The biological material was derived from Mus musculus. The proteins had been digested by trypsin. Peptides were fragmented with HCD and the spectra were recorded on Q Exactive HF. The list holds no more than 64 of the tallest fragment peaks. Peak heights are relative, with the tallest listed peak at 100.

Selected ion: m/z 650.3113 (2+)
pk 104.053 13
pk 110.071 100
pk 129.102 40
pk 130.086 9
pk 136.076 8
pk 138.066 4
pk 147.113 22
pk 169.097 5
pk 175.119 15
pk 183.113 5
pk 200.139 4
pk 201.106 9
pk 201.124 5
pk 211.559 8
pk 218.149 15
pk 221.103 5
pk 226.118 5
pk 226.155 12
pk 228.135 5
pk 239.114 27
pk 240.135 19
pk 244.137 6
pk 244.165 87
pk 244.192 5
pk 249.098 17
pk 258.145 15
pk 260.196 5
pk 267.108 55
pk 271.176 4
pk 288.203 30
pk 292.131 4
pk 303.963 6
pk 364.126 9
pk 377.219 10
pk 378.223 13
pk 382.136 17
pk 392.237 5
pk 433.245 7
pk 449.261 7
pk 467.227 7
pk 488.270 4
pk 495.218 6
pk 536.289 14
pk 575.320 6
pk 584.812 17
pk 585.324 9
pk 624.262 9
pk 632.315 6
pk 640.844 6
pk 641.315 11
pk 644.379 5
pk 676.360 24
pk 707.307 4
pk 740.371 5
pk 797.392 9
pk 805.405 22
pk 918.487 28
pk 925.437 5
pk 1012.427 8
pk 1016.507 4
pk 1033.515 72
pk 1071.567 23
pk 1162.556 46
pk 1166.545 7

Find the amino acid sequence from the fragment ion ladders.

The neutral mass calculated from the precursor m/z 650.3113 and charge 2+ is 1298.608 Da.

y series | from C-terminus | start H2O + H+ (19.018):
y1 175.119: +156.101 = R
y2 288.203: +113.084 = L/I
y? 575.320: +287.117 = a gap that could be T + W
y? 676.360: +101.040 = T
y? 805.405: +129.045 = E
y? 918.487: +113.082 = L/I
y? 1033.515: +115.028 = D
y? 1162.556: +129.041 = E
Gap between the last y ion and the whole peptide (MH+): 137.06 = H

For the b series, read from the N-terminus and start from a proton (1.007):
b2 267.108: +266.101 = a gap that could be E + H
b3 382.136: +115.028 = D
b4 495.218: +113.082 = L/I
b5 624.262: +129.044 = E
b? 1012.427: +388.165 = a stretch of undetermined residues
From the end of the b ladder to the whole peptide (MH+, less water): 269.18 = a gap that could be L/I + R

Combined: HEDLET<287.117>LR. These steps give only the mass of each gap. Each L may be isoleucine.

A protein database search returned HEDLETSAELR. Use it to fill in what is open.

- SAE: calculated 287.112, observed 287.117
Calculated mass 1298.610 Da; observed 1298.608 Da.

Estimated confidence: 99%
Interpreted peaks: 110.071 -> Imm-H | 1033.515 -> y9 | 267.108 -> b2 | 1162.556 -> y10 | 288.203 -> y2 | 918.487 -> y8 | 239.114 -> a2 | 676.360 -> y6 | 805.405 -> y7 | 382.136 -> b3 | 249.098 -> b2-H2O | 175.119 -> y1 | 364.126 -> b3-H2O | 624.262 -> b5 | 1012.427 -> b9 | 467.227 -> a4 | 495.218 -> b4 | 575.320 -> y5 | 271.176 -> y2-NH3